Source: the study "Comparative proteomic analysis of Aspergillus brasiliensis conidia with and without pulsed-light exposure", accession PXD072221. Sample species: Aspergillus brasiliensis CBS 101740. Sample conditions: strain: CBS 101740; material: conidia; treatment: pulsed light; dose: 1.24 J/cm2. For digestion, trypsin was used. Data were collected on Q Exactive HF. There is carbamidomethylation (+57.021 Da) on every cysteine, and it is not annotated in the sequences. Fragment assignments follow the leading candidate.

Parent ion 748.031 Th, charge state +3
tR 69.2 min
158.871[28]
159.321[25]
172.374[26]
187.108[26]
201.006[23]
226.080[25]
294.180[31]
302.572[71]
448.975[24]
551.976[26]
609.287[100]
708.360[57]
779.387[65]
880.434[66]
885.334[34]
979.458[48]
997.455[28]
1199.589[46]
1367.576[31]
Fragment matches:
m/z 294.180: y2 +FK
m/z 609.287: y5 +GEE
m/z 708.360: y6 +V
m/z 779.387: y7 +A
m/z 880.434: y8 +T
m/z 1199.589: b10
m/z 226.080: b2-H2O
m/z 997.455: b8-H2O
Candidate peptides:
1. ENVNDRWTLAYTAVGEEFK | fairly confident, 90%
Chemical formula: C100H148N26O33; Monoisotopic mass: 2241.0702 Da; Share of listed intensity explained: 54%; Backbone bonds with an ion: 6 of 18; From protein: Enoyl reductase (ER) domain-containing protein (ASPBRDRAFT_45465, A0A1L9UES5); Protein positions: 259-277; Protein's organism: Aspergillus brasiliensis